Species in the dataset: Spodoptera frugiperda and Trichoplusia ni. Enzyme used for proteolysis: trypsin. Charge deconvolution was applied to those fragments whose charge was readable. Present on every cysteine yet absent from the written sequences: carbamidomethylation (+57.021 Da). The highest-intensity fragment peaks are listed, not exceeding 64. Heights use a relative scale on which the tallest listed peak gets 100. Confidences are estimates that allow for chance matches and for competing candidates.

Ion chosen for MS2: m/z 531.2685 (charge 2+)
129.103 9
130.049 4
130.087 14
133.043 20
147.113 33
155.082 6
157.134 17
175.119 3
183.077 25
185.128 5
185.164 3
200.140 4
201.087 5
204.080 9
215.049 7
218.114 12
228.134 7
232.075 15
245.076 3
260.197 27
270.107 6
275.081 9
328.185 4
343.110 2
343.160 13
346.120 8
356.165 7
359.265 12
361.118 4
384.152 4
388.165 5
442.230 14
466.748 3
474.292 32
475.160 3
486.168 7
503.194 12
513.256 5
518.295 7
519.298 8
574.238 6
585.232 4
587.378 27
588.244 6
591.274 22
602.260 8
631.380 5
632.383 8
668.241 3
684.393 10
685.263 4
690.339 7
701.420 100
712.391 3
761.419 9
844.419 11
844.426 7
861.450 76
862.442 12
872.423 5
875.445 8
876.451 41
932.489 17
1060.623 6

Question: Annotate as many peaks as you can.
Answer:
ion	m/z
y1	147.11
y2	260.20
y3	359.27
y4	474.29
y5	587.38
y6	701.42
y7	861.45
y8	932.49
y8 2+	466.75
b1	130.05
b2	201.09
b3	361.12
b4	475.16
b5	588.24
y1-H2O	129.10
y1-NH3	130.09
y6-NH3	684.39
y7-NH3	844.43
b2-H2O	183.08
b3-H2O	343.11
b6-H2O	685.26
int NI-CO	200.14
int AC-CO	204.08
int NI	228.13
int AC	232.08
int CN	275.08
int IDV	328.19
int NID	343.16
int ACN	346.12
int CNI	388.17
int NIDV	442.23
int CNID	503.19
imm. C(cam)	133.04

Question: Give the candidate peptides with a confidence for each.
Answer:
- [Acetyl]-SACNIDVIK [firm, 99%]

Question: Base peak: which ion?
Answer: For m/z 701.420, the assignment is y6: the last 6 residues (NIDVIK), charge 1+.